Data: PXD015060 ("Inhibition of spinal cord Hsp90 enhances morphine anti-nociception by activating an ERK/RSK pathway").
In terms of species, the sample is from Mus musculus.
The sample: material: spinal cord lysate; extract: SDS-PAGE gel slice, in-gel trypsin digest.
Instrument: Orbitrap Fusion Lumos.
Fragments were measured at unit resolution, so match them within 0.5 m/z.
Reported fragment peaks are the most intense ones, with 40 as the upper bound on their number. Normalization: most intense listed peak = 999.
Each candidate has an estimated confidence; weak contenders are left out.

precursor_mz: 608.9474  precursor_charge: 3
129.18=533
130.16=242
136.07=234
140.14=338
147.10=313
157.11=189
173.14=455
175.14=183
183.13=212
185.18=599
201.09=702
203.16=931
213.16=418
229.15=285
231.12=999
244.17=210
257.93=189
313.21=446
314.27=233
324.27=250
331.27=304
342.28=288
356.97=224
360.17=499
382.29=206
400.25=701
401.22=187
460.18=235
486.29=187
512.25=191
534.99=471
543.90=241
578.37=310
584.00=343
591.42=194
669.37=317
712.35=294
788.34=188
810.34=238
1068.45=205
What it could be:
1. TEEVLSPDGSPSKS(+79.97)PSK (70%)
2. TEEVLSPDGSPS(+79.97)KSPSK (15%)
3. TEEVLSPDGS(+79.97)PSKSPSK (10%)
Species: Mus musculus; Precursor neutral mass: 1823.820 Da
Interpreted peaks for the first candidate:
129.18=533 y1-H2O
130.16=242 none
136.07=234 none
140.14=338 none
147.10=313 y1
157.11=189 none
173.14=455 none
175.14=183 none
183.13=212 none
185.18=599 none
201.09=702 none
203.16=931 a2
213.16=418 none
229.15=285 none
231.12=999 b2
244.17=210 none
257.93=189 none
313.21=446 none
314.27=233 none
324.27=250 none
331.27=304 y3
342.28=288 none
356.97=224 none
360.17=499 b3
382.29=206 none
400.25=701 y4-H3PO4 or y8-H3PO4^2
401.22=187 none
460.18=235 none
486.29=187 y10-H3PO4^2
512.25=191 none
534.99=471 y11-H3PO4^2 or y10^2
543.90=241 none
578.37=310 y12-H3PO4^2
584.00=343 y11^2
591.42=194 b12-H2O^2
669.37=317 none
712.35=294 y7-H3PO4
788.34=188 none
810.34=238 y7
1068.45=205 y11-H3PO4